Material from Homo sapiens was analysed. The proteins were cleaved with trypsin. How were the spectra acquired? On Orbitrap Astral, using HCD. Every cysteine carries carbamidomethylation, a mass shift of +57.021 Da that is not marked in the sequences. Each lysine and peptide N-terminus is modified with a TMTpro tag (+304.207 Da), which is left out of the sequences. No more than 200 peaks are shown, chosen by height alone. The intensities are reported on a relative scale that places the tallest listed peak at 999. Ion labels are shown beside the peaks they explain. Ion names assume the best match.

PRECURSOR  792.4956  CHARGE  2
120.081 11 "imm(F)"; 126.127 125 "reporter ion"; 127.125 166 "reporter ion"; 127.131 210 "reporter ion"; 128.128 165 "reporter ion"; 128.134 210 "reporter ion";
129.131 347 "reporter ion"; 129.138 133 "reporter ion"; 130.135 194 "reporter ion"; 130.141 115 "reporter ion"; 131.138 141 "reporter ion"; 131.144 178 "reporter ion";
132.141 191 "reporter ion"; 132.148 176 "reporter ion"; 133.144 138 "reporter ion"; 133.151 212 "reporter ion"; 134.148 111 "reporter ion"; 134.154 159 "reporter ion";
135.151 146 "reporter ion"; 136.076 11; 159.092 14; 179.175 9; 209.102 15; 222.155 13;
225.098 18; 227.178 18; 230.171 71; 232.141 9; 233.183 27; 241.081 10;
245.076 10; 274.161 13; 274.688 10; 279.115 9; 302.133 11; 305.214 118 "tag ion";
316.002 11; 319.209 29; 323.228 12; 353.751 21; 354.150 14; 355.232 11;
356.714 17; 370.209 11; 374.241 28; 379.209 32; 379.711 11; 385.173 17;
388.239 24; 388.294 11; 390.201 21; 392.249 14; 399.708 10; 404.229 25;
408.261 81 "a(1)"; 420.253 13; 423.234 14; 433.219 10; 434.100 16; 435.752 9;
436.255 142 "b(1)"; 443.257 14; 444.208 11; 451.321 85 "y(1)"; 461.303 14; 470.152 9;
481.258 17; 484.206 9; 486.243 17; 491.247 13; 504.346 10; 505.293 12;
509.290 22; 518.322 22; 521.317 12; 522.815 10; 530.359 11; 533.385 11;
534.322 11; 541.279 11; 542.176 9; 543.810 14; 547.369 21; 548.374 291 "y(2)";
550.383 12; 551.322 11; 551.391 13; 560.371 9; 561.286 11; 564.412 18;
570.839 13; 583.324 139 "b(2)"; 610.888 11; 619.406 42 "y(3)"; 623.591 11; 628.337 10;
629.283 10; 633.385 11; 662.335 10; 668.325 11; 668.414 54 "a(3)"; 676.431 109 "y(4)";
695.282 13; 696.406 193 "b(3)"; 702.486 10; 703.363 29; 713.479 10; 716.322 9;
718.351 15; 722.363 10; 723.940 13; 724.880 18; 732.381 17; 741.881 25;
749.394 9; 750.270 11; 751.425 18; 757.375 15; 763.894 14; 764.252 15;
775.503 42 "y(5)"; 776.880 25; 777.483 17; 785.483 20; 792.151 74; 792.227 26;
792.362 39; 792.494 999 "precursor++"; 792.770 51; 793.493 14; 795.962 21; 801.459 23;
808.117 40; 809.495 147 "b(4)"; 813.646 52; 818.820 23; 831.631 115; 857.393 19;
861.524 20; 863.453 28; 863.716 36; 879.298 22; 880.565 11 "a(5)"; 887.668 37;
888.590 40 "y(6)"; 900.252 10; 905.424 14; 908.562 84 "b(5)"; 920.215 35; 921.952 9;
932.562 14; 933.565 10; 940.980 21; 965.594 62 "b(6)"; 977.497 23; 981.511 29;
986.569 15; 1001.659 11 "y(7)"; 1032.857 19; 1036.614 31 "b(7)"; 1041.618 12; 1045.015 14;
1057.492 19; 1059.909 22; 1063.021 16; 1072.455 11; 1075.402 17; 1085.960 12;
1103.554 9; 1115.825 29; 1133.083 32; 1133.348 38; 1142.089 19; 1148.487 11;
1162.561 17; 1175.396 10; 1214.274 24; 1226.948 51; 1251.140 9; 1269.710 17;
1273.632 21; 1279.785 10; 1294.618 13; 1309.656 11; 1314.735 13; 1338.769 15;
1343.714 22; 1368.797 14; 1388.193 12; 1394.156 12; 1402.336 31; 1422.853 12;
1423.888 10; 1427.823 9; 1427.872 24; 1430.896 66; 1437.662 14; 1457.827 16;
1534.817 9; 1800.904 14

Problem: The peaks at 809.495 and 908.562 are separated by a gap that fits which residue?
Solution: For a gap of 99.067, the match is valine (V), with residue mass 99.068.

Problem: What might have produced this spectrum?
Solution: MFLLVGAPK
ID confidence: near certain

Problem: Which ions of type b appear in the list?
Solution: b1, b2, b3, b4, b5, b6 and b7.

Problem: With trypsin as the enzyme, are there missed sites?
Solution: Zero.

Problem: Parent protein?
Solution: Integrin alpha-V (ITGAV, P06756), residues 64 to 72.